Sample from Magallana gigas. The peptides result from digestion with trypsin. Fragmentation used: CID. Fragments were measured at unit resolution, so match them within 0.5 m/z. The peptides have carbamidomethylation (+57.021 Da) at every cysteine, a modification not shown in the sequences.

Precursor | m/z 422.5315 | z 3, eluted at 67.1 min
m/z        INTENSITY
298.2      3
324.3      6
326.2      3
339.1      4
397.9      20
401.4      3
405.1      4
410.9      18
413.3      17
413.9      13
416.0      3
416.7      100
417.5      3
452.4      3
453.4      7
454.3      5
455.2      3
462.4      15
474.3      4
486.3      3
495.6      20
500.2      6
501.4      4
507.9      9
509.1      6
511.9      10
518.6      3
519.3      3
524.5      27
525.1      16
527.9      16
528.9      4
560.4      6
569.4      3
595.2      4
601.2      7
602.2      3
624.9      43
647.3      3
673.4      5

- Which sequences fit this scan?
  QDVEFFDTHK - 0.99

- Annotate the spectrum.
  500.2 y4, 647.3 y5, 397.9 y6++, 462.4 y7++, 511.9 y8++, 569.4 y9++, 416.7 prec-H2O+++